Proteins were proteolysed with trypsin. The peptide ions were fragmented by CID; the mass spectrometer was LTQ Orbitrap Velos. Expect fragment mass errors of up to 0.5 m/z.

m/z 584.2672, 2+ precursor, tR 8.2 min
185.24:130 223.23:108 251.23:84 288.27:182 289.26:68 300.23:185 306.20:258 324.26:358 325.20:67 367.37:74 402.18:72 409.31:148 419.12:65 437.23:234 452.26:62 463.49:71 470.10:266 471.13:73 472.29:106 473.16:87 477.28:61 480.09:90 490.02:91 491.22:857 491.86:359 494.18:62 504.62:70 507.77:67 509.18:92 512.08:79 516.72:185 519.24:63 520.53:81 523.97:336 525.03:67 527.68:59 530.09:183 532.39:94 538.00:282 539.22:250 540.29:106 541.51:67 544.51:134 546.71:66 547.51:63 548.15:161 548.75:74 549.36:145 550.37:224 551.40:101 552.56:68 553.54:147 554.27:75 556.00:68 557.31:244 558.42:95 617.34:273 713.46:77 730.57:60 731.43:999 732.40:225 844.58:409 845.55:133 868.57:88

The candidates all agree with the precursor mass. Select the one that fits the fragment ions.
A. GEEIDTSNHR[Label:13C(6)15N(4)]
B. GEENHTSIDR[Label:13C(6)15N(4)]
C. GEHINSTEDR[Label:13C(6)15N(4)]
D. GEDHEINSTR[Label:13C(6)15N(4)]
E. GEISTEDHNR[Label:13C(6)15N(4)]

C, i.e. GEHINSTEDR[Label:13C(6)15N(4)].

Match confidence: 99%
Peak assignments: [(185.24, "y1"), (300.23, "y2"), (530.09, "y4"), (617.34, "y5"), (731.43, "y6"), (844.58, "y7"), (491.22, "y8²⁺"), (556.00, "y9²⁺"), (324.26, "b3"), (437.23, "b4"), (868.57, "b8"), (713.46, "y6-H2O"), (306.20, "b3-H2O"), (409.31, "a4"), (732.40, "y6 13C"), (845.55, "y7 13C")]